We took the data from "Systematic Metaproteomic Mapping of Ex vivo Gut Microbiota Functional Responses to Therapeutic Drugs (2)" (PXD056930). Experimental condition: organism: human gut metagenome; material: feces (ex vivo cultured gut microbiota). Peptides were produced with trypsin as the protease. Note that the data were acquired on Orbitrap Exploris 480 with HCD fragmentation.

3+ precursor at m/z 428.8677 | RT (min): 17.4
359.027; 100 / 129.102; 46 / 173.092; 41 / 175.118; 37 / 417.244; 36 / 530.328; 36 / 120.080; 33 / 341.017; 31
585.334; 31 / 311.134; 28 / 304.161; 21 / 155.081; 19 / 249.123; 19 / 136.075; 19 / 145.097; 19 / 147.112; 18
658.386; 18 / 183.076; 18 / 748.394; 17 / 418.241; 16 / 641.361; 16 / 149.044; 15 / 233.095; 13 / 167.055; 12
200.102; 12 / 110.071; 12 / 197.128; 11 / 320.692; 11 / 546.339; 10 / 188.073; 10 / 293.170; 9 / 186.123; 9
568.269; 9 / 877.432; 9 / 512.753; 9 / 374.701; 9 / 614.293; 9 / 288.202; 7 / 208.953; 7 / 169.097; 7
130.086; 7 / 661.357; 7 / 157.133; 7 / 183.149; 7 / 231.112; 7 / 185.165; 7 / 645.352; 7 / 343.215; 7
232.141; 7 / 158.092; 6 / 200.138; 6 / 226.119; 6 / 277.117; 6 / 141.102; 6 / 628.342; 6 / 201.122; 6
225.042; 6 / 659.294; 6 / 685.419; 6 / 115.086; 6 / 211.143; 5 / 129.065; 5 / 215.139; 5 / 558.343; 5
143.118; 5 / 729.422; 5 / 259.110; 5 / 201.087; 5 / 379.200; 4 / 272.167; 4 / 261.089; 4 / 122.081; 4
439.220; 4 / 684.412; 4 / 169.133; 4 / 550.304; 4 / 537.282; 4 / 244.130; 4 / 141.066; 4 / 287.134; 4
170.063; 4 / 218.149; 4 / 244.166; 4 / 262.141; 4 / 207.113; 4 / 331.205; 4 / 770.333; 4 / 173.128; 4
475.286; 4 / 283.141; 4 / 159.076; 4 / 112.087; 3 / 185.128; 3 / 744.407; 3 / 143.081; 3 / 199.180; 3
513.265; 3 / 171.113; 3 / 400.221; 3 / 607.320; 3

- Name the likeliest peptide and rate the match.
  MEFESDKSVGR
Chance of being right: 0.99

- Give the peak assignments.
  y1 175.118; imm(F) 120.080; y7 748.394; y4 418.241; a2 233.095; y5 546.339; y10-18^2+ 568.269; y8 877.432; y9^2+ 512.753; y7^2+ 374.701; y6 661.357; y2 232.141; y1-17 158.092; b2 261.089; y8^2+ 439.220; y3 331.205; imm(R-17) 112.087